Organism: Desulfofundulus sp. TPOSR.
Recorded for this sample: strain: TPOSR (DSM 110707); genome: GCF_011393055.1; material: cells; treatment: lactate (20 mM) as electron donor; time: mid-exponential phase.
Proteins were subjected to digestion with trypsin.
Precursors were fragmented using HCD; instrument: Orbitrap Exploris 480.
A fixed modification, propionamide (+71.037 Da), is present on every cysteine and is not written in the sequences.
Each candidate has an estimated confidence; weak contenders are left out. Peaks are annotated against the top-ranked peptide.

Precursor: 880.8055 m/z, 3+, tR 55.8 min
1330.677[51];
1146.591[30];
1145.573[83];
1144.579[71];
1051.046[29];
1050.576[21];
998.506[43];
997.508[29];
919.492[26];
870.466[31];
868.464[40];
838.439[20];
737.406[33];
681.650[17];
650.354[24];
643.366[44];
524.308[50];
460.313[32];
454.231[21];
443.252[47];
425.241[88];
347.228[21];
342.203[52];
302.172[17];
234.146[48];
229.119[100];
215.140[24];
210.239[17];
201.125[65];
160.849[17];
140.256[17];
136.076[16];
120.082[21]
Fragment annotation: y2 +SK 234.146, y3 +L 347.228, y4 +L 460.313, y7 +MNY 868.464, y8 +E 997.508, y9 +F 1144.579, y11 +SV 1330.677, b2 +DL 229.119, b3 +L 342.203, b4 +T 443.252, b6 +VT 643.366, b4-H2O 425.241, b5-H2O 524.308, a2 201.125, internal LT 215.140, internal TVT 302.172, internal PSPAT 454.231, imm. F 120.082, imm. Y 136.076, y9 isotope 1145.573
Best candidate: DLLTVTPSPATTLSVFEMNYLLSK, 99%
Calculated mass: 2639.3768 Da
Precursor mass error: +6.8 ppm
Intensity explained: 74%
Bonds covered: 11 of 23
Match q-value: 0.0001